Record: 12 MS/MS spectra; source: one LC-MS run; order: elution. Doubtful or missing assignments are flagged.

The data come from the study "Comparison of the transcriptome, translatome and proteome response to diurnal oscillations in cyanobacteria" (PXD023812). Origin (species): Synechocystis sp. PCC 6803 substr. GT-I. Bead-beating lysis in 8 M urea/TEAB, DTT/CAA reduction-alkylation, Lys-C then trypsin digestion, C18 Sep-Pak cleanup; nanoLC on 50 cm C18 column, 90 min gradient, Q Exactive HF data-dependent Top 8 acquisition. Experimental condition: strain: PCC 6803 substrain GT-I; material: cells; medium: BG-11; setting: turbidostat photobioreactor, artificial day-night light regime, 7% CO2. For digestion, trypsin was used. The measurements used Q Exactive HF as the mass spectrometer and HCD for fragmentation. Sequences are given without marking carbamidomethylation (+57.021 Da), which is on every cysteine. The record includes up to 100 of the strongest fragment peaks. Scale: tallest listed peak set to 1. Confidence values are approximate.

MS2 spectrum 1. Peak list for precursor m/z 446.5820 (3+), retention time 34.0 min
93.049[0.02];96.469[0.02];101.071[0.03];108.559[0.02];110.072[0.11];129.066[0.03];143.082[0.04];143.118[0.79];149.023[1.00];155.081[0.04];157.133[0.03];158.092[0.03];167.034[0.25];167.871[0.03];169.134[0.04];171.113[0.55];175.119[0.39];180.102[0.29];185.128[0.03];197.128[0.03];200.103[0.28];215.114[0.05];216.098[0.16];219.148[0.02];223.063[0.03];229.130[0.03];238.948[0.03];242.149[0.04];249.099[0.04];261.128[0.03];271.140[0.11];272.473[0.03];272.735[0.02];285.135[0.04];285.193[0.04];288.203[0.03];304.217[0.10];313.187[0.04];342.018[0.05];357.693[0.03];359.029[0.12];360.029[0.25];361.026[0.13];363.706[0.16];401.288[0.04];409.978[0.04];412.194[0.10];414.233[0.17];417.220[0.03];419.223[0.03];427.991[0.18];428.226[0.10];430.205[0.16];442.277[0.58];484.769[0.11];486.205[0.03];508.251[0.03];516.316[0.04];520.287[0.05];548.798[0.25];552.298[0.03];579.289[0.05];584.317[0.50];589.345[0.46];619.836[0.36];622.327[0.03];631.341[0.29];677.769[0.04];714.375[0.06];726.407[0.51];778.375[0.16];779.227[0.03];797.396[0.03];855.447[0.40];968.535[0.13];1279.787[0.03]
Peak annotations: 175.119 -> y1; 442.277 -> y4; 589.345 -> y5; 726.407 -> y6; 363.706 -> y6^2+; 855.447 -> y7; 428.226 -> y7^2+; 968.535 -> y8; 484.769 -> y8^2+; 520.287 -> y9^2+; 548.798 -> y10^2+; 584.317 -> y11^2+; 619.836 -> y12^2+; 171.113 -> b2; 242.149 -> b3; 158.092 -> y1-NH3; 229.130 -> y2-NH3; 419.223 -> y7-H2O^2+; 143.118 -> a2; 101.071 -> int. AG-CO; 129.066 -> int. AG; 143.082 -> int. AA; 157.133 -> int. AL-CO; 169.134 -> int. PV-CO; 185.128 -> int. AL; 197.128 -> int. PV; 200.103 -> int. AAG; 271.140 -> int. AAGA; 285.135 -> int. HF; 313.187 -> int. AGAL; 110.072 -> Imm-H
Leading candidate: VAAGALEHFPVAR
Confidence: 0.99
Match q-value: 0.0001
From protein: Uncharacterized tRNA/rRNA methyltransferase slr0955 (slr0955, P74328)
Position in protein: 263-275
Species: Synechocystis sp.

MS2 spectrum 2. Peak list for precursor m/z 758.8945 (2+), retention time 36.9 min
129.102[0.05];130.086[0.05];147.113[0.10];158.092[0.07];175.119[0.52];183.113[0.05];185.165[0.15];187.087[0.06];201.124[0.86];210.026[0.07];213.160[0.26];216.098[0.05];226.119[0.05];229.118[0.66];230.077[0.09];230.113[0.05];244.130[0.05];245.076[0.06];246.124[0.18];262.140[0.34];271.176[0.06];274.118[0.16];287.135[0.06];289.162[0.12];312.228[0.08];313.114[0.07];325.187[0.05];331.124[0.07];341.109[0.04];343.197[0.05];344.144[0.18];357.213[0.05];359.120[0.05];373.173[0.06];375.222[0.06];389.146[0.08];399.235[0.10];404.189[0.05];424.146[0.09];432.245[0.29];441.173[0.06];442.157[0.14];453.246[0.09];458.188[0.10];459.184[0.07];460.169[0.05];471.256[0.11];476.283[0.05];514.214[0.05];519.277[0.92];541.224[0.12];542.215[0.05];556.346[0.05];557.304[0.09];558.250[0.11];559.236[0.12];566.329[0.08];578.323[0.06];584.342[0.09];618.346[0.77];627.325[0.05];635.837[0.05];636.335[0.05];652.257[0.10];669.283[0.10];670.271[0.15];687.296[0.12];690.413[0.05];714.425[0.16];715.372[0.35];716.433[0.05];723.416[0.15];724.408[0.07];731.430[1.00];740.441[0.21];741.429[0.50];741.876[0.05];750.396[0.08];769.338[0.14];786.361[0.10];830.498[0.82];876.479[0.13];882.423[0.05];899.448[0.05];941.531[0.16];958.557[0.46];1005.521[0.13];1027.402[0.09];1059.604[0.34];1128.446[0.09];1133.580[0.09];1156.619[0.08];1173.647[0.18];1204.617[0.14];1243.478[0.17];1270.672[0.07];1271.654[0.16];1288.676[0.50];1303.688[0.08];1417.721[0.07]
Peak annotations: no ion series assigned
Leading candidate: no reliable match

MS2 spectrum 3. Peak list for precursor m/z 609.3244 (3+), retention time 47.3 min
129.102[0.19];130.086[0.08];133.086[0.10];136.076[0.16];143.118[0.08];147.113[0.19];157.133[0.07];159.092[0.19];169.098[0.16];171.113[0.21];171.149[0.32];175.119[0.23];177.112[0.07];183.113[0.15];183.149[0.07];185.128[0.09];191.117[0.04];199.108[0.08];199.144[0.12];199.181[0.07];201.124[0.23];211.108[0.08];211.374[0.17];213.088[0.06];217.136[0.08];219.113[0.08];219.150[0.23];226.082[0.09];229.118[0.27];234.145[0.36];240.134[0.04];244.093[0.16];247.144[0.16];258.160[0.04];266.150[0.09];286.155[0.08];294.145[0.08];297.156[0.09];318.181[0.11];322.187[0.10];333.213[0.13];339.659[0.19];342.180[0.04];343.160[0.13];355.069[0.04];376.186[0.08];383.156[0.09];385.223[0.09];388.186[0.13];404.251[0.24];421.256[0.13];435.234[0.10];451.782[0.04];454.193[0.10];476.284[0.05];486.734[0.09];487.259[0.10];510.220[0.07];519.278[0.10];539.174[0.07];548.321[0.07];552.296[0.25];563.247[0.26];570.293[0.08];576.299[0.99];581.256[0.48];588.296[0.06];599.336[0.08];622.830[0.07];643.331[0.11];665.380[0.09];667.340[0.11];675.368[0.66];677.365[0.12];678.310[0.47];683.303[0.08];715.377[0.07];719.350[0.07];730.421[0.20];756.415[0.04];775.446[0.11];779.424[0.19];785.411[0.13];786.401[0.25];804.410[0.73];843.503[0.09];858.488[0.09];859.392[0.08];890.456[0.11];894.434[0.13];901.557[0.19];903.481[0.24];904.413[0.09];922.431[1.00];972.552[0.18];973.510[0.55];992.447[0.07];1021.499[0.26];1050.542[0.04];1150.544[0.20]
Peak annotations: 175.119 -> y1; 435.234 -> y3; 548.321 -> y4; 677.365 -> y5; 973.510 -> y8; 487.259 -> y8^2+; 643.331 -> y11^2+; 576.299 -> y15^3+; 199.144 -> b2; 385.223 -> b3; 266.150 -> y4-NH3^2+; 171.149 -> a2; 136.076 -> Imm-Y; 159.092 -> Imm-W
Leading candidate: VVWVGNPTPAQELPYR
Confidence: 0.90
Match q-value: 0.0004
From protein: Slr1668 protein (slr1668, P74673)
Position in protein: 129-144
Species: Synechocystis sp.

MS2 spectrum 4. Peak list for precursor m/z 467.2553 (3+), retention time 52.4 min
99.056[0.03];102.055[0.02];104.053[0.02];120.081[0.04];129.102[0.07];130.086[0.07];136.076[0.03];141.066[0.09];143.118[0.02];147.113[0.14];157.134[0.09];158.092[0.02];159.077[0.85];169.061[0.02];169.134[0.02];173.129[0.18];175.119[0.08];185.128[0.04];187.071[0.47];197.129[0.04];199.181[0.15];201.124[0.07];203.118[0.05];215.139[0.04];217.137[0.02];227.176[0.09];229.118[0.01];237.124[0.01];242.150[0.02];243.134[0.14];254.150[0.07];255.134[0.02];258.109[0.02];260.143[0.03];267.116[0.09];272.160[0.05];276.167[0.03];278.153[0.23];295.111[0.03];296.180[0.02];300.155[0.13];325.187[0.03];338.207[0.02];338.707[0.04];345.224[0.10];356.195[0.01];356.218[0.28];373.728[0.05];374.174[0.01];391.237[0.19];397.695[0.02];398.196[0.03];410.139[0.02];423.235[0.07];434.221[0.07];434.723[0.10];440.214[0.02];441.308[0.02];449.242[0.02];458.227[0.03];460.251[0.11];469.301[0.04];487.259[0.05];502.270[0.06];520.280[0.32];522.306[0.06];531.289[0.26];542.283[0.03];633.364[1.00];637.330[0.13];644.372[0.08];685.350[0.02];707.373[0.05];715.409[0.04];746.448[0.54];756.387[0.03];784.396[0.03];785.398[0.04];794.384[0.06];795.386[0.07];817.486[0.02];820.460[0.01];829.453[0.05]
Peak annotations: 175.119 -> y1; 345.224 -> y3; 460.251 -> y4; 531.289 -> y5; 644.372 -> y6; 715.409 -> y7; 829.453 -> y8; 201.124 -> b2; 458.227 -> b5; 685.350 -> b7; 756.387 -> b8; 158.092 -> y1-NH3; 440.214 -> b5-H2O; 173.129 -> a2; 102.055 -> Imm-E
Leading candidate: SLEAGINALADAVR
Confidence: 0.85
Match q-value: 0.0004
From protein: Chaperonin GroEL 2 (groEL2, P22034)
Position in protein: 14-27
Species: Synechocystis sp.

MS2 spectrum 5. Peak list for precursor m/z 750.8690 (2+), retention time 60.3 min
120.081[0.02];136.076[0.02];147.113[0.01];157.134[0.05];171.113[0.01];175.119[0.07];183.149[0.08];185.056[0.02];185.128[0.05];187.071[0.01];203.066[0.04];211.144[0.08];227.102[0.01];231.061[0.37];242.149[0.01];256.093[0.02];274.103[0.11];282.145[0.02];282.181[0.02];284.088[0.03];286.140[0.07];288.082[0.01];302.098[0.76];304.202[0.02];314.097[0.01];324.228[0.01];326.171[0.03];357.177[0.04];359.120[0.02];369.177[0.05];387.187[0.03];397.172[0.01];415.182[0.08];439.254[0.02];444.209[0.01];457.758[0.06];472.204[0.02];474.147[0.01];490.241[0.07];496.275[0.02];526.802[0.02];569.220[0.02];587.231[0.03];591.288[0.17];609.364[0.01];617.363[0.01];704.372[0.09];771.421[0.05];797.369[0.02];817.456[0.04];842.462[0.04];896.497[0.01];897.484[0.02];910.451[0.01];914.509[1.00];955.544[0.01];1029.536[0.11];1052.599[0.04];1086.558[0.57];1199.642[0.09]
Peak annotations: 175.119 -> y1; 490.241 -> y3; 591.288 -> y4; 704.372 -> y5; 817.456 -> y6; 914.509 -> y7; 457.758 -> y7^2+; 1029.536 -> y8; 1086.558 -> y9; 1199.642 -> y10; 231.061 -> b2; 302.098 -> b3; 415.182 -> b4; 472.204 -> b5; 587.231 -> b6; 797.369 -> b8; 910.451 -> b9; 896.497 -> y7-H2O; 897.484 -> y7-NH3; 284.088 -> b3-H2O; 397.172 -> b4-H2O; 569.220 -> b6-H2O; 203.066 -> a2; 274.103 -> a3; 387.187 -> a4; 444.209 -> a5; 157.134 -> int. AL-CO; 171.113 -> int. LG; 183.149 -> int. PL-CO; 185.128 -> int. AL; 187.071 -> int. DA; 211.144 -> int. PL; 242.149 -> int. ALG; 286.140 -> int. LGD; 324.228 -> int. PLL; 326.171 -> int. DPL; 357.177 -> int. DALG; 439.254 -> int. DPLL
Leading candidate: DDALGDPLLTWER
Confidence: 0.99
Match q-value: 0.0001
From protein: Phosphoribosylaminoimidazole-succinocarboxamide synthase (purC, P73471)
Position in protein: 137-149
Species: Synechocystis sp.

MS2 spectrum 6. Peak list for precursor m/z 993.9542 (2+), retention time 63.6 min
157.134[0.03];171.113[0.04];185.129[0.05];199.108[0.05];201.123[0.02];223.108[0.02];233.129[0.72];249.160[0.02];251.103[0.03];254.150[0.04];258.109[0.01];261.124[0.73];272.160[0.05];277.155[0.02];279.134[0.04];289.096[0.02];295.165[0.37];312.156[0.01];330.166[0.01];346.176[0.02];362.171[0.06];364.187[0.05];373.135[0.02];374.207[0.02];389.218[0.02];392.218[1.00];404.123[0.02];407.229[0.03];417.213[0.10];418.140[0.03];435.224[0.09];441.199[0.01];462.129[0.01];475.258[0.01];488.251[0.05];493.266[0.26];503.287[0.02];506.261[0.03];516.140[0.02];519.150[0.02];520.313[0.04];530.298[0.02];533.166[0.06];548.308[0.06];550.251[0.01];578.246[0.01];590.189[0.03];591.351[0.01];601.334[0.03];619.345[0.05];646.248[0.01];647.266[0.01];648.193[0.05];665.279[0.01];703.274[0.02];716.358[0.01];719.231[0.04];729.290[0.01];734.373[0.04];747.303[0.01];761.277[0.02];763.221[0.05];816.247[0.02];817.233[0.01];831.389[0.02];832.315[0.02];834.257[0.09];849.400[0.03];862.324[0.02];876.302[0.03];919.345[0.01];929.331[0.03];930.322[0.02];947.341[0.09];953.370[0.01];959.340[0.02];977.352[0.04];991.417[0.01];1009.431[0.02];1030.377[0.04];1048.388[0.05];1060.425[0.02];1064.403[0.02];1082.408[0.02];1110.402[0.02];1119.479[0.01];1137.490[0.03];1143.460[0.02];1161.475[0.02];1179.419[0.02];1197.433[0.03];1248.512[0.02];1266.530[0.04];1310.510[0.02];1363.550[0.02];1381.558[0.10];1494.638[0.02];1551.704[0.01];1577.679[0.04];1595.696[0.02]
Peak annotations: 295.165 -> y2; 392.218 -> y3; 493.266 -> y4; 185.129 -> b2; 272.160 -> b3; 435.224 -> b4; 548.308 -> b5; 619.345 -> b6; 734.373 -> b7; 849.400 -> b8; 1009.431 -> b9; 1137.490 -> b10; 1266.530 -> b11; 1381.558 -> b12; 1494.638 -> b13; 1595.696 -> b14; 277.155 -> y2-H2O; 374.207 -> y3-H2O; 475.258 -> y4-H2O; 254.150 -> b3-H2O; 417.213 -> b4-H2O; 530.298 -> b5-H2O; 601.334 -> b6-H2O; 716.358 -> b7-H2O; 831.389 -> b8-H2O; 991.417 -> b9-H2O; 1119.479 -> b10-H2O; 1248.512 -> b11-H2O; 1363.550 -> b12-H2O; 1577.679 -> b14-H2O; 157.134 -> a2; 407.229 -> a4; 520.313 -> a5; 591.351 -> a6; 171.113 -> int. TP-CO; 199.108 -> int. TP; 201.123 -> int. LS; 223.108 -> int. SY-CO; 233.129 -> int. PY-CO; 251.103 -> int. SY; 258.109 -> int. QE; 261.124 -> int. PY; 289.096 -> int. CQ; 312.156 -> int. DIT-H2O; 330.166 -> int. DIT; 346.176 -> int. LSY-H2O; 362.171 -> int. TPY; 364.187 -> int. LSY; 373.135 -> int. QED; 404.123 -> int. DCQ; 418.140 -> int. CQE; 462.129 -> int. ADDC; 519.150 -> int. DDCQ; 533.166 -> int. DCQE
Leading candidate: ALSYLADDCQEDITPYI
Confidence: 0.99
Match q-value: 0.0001
From protein: Slr1194 protein (slr1194, P73342)
Position in protein: 206-222
Species: Synechocystis sp.

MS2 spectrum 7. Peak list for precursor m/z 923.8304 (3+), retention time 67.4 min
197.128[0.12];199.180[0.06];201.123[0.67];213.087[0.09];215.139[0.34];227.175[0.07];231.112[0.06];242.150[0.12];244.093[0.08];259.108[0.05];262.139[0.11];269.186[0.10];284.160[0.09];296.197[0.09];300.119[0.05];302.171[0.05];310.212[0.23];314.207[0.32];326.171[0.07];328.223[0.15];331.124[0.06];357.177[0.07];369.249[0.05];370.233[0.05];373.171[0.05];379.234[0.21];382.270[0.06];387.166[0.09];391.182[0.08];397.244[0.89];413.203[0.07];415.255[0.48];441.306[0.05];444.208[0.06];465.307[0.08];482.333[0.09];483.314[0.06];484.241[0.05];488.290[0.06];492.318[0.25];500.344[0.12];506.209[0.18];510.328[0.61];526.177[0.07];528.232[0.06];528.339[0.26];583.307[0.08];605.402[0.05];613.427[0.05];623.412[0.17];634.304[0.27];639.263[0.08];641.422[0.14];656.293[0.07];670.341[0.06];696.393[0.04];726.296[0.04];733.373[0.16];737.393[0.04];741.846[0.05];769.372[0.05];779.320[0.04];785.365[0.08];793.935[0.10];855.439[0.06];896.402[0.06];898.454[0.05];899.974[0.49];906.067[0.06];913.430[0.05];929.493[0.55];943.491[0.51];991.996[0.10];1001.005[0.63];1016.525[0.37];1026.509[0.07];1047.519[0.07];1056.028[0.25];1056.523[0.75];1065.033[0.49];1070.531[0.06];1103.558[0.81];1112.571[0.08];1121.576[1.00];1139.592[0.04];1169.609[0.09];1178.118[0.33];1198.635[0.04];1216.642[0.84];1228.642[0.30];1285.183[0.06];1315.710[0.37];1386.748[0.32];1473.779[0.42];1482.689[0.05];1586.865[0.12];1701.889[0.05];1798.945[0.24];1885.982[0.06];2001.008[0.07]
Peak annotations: 262.139 -> y2; 391.182 -> y3; 506.209 -> y4; 634.304 -> y5; 733.373 -> y6; 929.493 -> y8; 1016.525 -> y9; 1103.558 -> y10; 1216.642 -> y11; 1315.710 -> y12; 1386.748 -> y13; 1473.779 -> y14; 737.393 -> y14^2+; 1586.865 -> y15; 793.935 -> y15^2+; 1701.889 -> y16; 1798.945 -> y17; 899.974 -> y17^2+; 1885.982 -> y18; 943.491 -> y18^2+; 2001.008 -> y19; 1001.005 -> y19^2+; 1065.033 -> y20^2+; 1121.576 -> y21^2+; 1178.118 -> y22^2+; 1228.642 -> y23^2+; 1285.183 -> y24^2+; 201.123 -> b2; 314.207 -> b3; 415.255 -> b4; 528.339 -> b5; 641.422 -> b6; 373.171 -> y3-H2O; 1198.635 -> y11-H2O; 991.996 -> y19-H2O^2+; 1056.028 -> y20-H2O^2+; 1056.523 -> y20-NH3^2+; 1112.571 -> y21-H2O^2+; 1169.609 -> y22-NH3^2+; 296.197 -> b3-H2O; 397.244 -> b4-H2O; 510.328 -> b5-H2O; 623.412 -> b6-H2O; 500.344 -> a5; 613.427 -> a6; 197.128 -> int. PV; 199.180 -> int. LL-CO; 213.087 -> int. PD; 215.139 -> int. LT; 227.175 -> int. LL; 242.150 -> int. LQ; 244.093 -> int. QD; 284.160 -> int. SPV; 300.119 -> int. DSP; 310.212 -> int. LLT-H2O; 326.171 -> int. PDL; 328.223 -> int. LLT; 331.124 -> int. QDS; 357.177 -> int. LQD; 413.203 -> int. SPDL; 441.306 -> int. LLTL; 444.208 -> int. LQDS; 484.241 -> int. PDLSA; 583.307 -> int. PDLSAV
Leading candidate: SLLTLLQDSPDLSAVLSSPVVKDEDK
Confidence: 0.99
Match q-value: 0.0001
From protein: ATP synthase subunit delta (atpH, P27180)
Position in protein: 37-62
Species: Synechocystis sp.

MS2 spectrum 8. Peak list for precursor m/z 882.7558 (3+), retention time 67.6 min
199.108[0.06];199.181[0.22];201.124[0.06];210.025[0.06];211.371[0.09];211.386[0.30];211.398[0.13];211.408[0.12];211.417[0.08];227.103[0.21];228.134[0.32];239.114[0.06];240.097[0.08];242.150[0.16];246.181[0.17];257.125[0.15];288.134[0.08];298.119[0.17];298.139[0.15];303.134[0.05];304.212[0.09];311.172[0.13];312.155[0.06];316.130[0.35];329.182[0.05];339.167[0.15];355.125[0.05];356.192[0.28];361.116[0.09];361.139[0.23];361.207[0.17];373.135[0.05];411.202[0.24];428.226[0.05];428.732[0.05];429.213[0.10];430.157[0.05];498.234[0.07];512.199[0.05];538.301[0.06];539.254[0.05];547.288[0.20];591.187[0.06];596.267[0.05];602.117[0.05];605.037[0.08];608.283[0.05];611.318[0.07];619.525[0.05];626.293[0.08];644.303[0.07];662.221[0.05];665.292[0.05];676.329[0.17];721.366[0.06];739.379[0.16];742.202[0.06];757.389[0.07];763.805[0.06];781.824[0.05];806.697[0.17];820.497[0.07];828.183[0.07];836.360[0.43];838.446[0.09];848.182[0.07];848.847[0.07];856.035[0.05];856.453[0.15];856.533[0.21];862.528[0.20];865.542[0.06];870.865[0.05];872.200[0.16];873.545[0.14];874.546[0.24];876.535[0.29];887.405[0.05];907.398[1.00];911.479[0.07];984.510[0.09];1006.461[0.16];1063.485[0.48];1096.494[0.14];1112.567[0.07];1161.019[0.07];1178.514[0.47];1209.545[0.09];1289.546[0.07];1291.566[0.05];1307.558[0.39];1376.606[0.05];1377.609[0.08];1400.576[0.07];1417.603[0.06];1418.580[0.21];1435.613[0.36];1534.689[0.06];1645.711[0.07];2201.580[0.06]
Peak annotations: 246.181 -> y2; 361.207 -> y3; 547.288 -> y4; 676.329 -> y5; 836.360 -> y6; 907.398 -> y7; 1006.461 -> y8; 1063.485 -> y9; 1178.514 -> y10; 1307.558 -> y11; 1435.613 -> y12; 1534.689 -> y13; 316.130 -> b2; 429.213 -> b3; 644.303 -> b5; 757.389 -> b6; 856.453 -> b7; 984.510 -> b8; 1112.567 -> b9; 1289.546 -> y11-H2O; 1417.603 -> y12-H2O; 1418.580 -> y12-NH3; 1645.711 -> y14-NH3; 298.119 -> b2-H2O; 411.202 -> b3-H2O; 626.293 -> b5-H2O; 739.379 -> b6-H2O; 838.446 -> b7-H2O; 288.134 -> a2; 201.124 -> int. SI; 228.134 -> int. VQ; 242.150 -> int. LQ; 257.125 -> int. QQ; 311.172 -> int. LQS-H2O; 329.182 -> int. LQS; 355.125 -> int. QED-H2O; 356.192 -> int. VQQ; 361.116 -> int. ACE; 373.135 -> int. QED; 428.226 -> int. WLQ; 430.157 -> int. QEDG; 591.187 -> int. CEWD
Leading candidate: EWLQSIVQQVQEDGVACEWDVK
Confidence: 0.99
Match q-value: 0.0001
From protein: Universal stress protein Sll1388 (sll1388, P74148)
Position in protein: 78-99
Species: Synechocystis sp.

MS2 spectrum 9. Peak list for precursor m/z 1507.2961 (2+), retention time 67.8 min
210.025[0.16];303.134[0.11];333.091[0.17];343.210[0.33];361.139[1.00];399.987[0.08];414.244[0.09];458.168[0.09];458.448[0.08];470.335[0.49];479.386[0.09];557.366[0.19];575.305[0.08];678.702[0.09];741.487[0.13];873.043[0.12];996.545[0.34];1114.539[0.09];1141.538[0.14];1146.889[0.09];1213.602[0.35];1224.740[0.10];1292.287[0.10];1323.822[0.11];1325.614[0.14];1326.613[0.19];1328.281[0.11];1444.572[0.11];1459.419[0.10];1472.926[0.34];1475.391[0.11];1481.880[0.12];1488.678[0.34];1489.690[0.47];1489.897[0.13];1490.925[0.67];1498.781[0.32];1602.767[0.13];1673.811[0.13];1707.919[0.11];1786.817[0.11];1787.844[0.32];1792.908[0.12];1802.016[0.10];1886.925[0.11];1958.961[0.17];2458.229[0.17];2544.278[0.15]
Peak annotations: 470.335 -> y4; 557.366 -> y5; 741.487 -> y7; 1323.822 -> y13; 996.545 -> b9; 1213.602 -> b11; 1787.844 -> b16; 2544.278 -> b24; 1498.781 -> precursor-NH3^2+
Leading candidate: DAIRDAQLIGCPGCYPTASLLALSPLLK
Confidence: 0.90
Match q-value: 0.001
From protein: N-acetyl-gamma-glutamyl-phosphate reductase (argC, P54899)
Position in protein: 141-168
Species: Synechocystis sp.

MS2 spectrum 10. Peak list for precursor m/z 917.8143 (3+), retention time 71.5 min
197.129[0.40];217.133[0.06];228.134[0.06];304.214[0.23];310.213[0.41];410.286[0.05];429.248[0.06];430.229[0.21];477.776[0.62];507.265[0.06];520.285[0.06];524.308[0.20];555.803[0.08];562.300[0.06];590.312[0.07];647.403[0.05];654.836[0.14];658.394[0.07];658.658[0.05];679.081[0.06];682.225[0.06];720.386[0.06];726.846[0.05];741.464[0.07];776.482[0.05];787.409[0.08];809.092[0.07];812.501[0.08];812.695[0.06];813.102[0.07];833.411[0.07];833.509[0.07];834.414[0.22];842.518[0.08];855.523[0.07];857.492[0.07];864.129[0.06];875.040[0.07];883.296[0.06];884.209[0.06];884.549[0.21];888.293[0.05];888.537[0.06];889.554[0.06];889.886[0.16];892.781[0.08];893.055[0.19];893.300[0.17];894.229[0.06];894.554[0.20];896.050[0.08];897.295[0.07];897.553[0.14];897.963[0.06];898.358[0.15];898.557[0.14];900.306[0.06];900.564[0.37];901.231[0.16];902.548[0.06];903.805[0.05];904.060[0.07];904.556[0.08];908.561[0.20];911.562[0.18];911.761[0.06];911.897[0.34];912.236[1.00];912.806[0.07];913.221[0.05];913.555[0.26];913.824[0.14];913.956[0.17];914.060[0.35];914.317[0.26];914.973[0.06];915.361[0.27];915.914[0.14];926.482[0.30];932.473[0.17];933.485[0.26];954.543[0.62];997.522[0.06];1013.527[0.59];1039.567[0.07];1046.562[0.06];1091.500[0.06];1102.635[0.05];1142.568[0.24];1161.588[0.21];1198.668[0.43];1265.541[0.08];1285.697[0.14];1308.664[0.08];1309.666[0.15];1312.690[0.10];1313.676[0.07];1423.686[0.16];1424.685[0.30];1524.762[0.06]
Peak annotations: 658.394 -> y6; 1013.527 -> y9; 507.265 -> y9^2+; 1142.568 -> y10; 926.482 -> b9; 1039.567 -> b10; 1161.588 -> y22-NH3^2+; 1308.664 -> b13-H2O
Leading candidate: IPTTAELEAIASELGIEPEEIQAAQK
Confidence: 0.60

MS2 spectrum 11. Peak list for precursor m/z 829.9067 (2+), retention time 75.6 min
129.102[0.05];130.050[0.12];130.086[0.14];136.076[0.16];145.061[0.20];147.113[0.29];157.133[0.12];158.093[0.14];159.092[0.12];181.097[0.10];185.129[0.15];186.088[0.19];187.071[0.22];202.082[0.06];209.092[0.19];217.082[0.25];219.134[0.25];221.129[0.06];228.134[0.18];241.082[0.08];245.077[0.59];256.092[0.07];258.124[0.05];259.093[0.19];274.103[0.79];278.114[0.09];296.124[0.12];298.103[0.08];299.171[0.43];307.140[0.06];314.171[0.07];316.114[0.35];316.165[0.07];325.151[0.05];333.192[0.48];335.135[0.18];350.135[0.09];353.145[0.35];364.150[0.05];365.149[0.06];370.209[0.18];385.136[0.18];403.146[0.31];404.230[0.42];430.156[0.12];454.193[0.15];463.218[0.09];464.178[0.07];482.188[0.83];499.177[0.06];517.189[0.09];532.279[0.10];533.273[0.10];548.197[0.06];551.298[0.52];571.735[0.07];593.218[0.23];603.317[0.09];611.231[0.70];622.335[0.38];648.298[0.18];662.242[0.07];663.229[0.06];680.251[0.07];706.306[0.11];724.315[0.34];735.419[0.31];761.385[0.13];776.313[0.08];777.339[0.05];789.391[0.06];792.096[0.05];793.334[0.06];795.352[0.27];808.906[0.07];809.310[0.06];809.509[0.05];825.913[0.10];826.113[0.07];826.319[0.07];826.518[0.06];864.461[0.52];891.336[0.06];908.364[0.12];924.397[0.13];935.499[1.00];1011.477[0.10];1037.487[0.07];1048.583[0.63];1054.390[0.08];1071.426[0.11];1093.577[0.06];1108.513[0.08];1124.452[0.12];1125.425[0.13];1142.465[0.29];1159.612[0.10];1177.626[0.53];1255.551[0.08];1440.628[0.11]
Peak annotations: 147.113 -> y1; 333.192 -> y2; 404.230 -> y3; 551.298 -> y4; 622.335 -> y5; 735.419 -> y6; 864.461 -> y7; 935.499 -> y8; 1048.583 -> y9; 1177.626 -> y10; 209.092 -> b2; 296.124 -> b3; 353.145 -> b4; 482.188 -> b5; 611.231 -> b6; 724.315 -> b7; 795.352 -> b8; 924.397 -> b9; 1037.487 -> b10; 1108.513 -> b11; 129.102 -> y1-H2O; 130.086 -> y1-NH3; 316.165 -> y2-NH3; 1159.612 -> y10-H2O; 278.114 -> b3-H2O; 335.135 -> b4-H2O; 464.178 -> b5-H2O; 593.218 -> b6-H2O; 706.306 -> b7-H2O; 777.339 -> b8-H2O; 181.097 -> a2; 325.151 -> a4; 454.193 -> a5; 145.061 -> int. SG; 157.133 -> int. LA-CO; 185.129 -> int. LA; 187.071 -> int. GE; 241.082 -> int. EE-H2O; 256.092 -> int. SGE-H2O; 258.124 -> int. AW; 259.093 -> int. EE; 274.103 -> int. SGE; 314.171 -> int. ELA; 403.146 -> int. SGEE; 159.092 -> Imm-W
Leading candidate: [Gln->pyro-Glu]-QPSGEELAELAFAWK
Confidence: 0.99
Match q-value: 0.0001
From protein: Bifunctional purine biosynthesis protein PurH (purH, P74741)
Position in protein: 393-407
Species: Synechocystis sp.
Looks chimeric with: DEANSYLDYAINALS (2+, m/z 829.88): 219.134 -> y2; 245.077 -> b2; 316.114 -> b3; 430.156 -> b4; 517.189 -> b5; 680.251 -> b6; 793.334 -> b7; 908.364 -> b8; 1071.426 -> b9; 1142.465 -> b10; 1255.551 -> b11; 1440.628 -> b13

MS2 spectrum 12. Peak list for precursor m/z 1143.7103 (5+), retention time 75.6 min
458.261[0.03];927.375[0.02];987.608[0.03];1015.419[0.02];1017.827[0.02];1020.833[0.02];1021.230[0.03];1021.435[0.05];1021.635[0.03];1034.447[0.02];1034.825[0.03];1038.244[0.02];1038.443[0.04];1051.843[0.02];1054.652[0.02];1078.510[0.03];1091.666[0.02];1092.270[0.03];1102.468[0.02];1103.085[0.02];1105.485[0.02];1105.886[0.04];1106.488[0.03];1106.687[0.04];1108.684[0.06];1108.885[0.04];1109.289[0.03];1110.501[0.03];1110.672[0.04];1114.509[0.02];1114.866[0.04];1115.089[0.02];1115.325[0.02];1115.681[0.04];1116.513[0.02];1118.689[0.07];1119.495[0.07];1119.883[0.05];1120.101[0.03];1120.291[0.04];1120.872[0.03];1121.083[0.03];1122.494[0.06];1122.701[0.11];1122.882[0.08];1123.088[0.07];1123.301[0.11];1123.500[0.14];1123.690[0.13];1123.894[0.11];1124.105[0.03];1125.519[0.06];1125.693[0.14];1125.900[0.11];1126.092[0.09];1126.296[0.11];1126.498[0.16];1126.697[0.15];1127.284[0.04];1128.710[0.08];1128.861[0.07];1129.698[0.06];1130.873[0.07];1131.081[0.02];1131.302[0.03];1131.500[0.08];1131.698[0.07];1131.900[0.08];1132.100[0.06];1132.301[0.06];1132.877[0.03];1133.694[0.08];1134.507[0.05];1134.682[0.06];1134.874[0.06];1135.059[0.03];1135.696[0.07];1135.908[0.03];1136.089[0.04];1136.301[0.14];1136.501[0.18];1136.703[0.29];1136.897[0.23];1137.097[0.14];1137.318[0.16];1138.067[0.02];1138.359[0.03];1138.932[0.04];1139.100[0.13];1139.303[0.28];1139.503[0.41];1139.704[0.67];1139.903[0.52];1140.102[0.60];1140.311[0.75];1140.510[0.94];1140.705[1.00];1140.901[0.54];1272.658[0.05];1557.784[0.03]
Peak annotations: no ion series assigned
Leading candidate: unidentified